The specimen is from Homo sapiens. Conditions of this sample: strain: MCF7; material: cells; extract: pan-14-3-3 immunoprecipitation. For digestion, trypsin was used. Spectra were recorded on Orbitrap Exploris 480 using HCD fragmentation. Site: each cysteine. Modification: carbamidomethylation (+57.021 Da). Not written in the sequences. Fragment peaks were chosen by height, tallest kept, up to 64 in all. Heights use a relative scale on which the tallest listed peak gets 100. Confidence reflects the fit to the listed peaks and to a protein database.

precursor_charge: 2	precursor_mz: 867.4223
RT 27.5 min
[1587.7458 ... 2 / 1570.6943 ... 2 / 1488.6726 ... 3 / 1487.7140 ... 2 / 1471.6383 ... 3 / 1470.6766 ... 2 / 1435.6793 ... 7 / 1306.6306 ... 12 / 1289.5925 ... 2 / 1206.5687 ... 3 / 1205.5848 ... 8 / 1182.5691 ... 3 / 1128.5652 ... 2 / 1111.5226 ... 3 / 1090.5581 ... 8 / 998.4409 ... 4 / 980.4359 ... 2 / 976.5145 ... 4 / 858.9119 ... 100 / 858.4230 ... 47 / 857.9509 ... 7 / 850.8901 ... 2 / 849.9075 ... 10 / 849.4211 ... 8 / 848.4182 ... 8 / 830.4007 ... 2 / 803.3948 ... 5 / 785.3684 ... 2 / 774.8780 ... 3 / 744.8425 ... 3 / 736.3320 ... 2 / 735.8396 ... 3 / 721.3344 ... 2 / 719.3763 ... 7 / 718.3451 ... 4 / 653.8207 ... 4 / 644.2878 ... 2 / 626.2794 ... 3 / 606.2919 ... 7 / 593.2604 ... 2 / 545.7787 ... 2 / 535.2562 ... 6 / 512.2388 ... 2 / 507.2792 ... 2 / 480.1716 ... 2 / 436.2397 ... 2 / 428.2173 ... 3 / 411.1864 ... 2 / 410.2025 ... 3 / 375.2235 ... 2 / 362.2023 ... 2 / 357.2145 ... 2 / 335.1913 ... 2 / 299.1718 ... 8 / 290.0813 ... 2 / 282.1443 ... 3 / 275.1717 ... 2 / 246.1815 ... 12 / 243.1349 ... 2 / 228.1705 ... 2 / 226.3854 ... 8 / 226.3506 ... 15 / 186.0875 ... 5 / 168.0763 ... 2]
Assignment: QGLETDNKELACEVK (99%)
Modifications: only the fixed ones
Chemical formula: C71H120N20O28S
Calculated monoisotopic mass: 1732.8302 Da
Matched intensity: 83%
Bonds covered: 14 of 14
Source protein: Myosin-10 (MYH10, P35580)
Residues: 1227-1241
Taxon: Homo sapiens
Measured neutral mass: 1732.830 Da
Residues the ladder does not order: none
Matched peaks: precursor-17^2+ at 858.9119; precursor-18^2+ at 858.4230; y11 at 1306.6306; y2 at 246.1815; y7 isotope at 849.4211; y10 at 1205.5848; y7 at 848.4182; y9 at 1090.5581; b3 at 299.1718; y6 at 719.3763; y12 at 1435.6793; y5 at 606.2919; y4 at 535.2562; b2 at 186.0875; y14^2+ at 803.3948; y11^2+ at 653.8207; b9-17 at 998.4409; y12^2+ at 718.3451; y8 at 976.5145; b4 at 428.2173; b13-17 at 1471.6383; b10-17 at 1111.5226; b3-17 at 282.1443; y13^2+ at 774.8780; b13-18^2+ at 735.8396; b13^2+ at 744.8425; b13 at 1488.6726; b4-18 at 410.2025; b6-18 at 626.2794; b11-17 at 1182.5691; b4-17 at 411.1864; b10 at 1128.5652; y3 at 375.2235; y3-18 at 357.2145; b14-17 at 1570.6943; b14-18^2+ at 785.3684; internal CE at 290.0813; b5-17 at 512.2388; y7-18 at 830.4007; b6 at 644.2878; y11-17 at 1289.5925; b2-18 at 168.0763; y9^2+ at 545.7787; b13-17^2+ at 736.3320; y2-18 at 228.1705; b14 at 1587.7458; internal LE at 243.1349